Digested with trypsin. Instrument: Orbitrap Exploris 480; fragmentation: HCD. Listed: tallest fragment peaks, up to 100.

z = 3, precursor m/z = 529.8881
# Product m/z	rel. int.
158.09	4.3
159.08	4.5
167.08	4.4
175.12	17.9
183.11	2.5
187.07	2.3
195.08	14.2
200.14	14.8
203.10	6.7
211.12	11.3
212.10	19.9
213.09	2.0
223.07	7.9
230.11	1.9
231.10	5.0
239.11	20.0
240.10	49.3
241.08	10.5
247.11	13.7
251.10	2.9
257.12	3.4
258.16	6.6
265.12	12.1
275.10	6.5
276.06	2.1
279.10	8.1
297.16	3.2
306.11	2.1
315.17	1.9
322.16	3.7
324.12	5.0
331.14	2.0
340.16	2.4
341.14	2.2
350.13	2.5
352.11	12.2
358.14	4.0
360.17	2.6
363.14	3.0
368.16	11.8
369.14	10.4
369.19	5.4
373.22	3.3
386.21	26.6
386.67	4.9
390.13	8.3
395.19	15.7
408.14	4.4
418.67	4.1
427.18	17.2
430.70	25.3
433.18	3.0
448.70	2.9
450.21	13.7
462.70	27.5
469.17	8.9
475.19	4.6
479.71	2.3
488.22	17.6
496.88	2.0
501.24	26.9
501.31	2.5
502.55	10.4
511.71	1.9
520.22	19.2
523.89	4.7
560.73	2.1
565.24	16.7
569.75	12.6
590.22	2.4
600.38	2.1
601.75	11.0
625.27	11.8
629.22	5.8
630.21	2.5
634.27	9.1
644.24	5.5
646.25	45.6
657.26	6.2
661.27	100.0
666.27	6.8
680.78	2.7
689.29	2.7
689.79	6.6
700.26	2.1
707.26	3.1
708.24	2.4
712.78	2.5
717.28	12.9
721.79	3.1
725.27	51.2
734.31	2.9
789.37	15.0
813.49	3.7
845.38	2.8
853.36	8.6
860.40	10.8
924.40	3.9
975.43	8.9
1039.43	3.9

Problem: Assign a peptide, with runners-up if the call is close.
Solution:
1. QQEYDAKC[+57.0215]DQM[+15.9949]R	0.99

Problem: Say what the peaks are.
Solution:
- y1-NH3, 158.09
- internal DA-CO, 159.08
- y1, 175.12
- internal DA, 187.07
- internal AK, 200.14
- b2-H2O, 239.11
- b2-NH3, 240.10
- internal YD-CO, 251.10
- b2, 257.12
- y2-CH4SO, 258.16
- internal C[+57.0215]D, 276.06
- internal YD, 279.10
- internal DAK, 315.17
- y2, 322.16
- y5-CH4SO^2, 331.14
- internal YDA, 350.13
- internal AKC[+57.0215], 360.17
- y5^2, 363.14
- b3-H2O, 368.16
- b3-NH3, 369.14
- y3-CH4SO, 386.21
- internal EYD-H2O, 390.13
- y6-CH4SO^2, 395.19
- internal EYD, 408.14
- y6-NH3^2, 418.67
- y6^2, 427.18
- y7-CH4SO^2, 430.70
- y3-NH3, 433.18
- y3, 450.21
- y7^2, 462.70
- internal DAKC[+57.0215], 475.19
- y8-CH4SO^2, 488.22
- y4-CH4SO, 501.24
- y8-NH3^2, 511.71
- y8^2, 520.22
- prec-H2O^3, 523.89
- y4, 565.24
- y9-CH4SO^2, 569.75
- y9^2, 601.75
- y10-CH4SO^2, 634.27
- b5-H2O, 646.25
- y10-H2O^2, 657.26
- y5-CH4SO, 661.27
- y10^2, 666.27
- y5-H2O, 707.26
- y5-NH3, 708.24
- b6-H2O, 717.28
- y11-NH3^2, 721.79
- y5, 725.27
- y6-CH4SO, 789.37
- b7-H2O, 845.38
- y6, 853.36
- y7-CH4SO, 860.40
- y7, 924.40
- y8-CH4SO, 975.43
- y8, 1039.43

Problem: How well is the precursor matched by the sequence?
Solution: The calculated value is m/z 529.8891, and the resulting error is -1.8 ppm.

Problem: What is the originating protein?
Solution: 60 kDa neurofilament protein (Q01240, Doryteuthis pealeii), residues 311 to 322; it is shared, with other genes numbering 2.

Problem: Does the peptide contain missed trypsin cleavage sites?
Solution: After K7; 1 in total.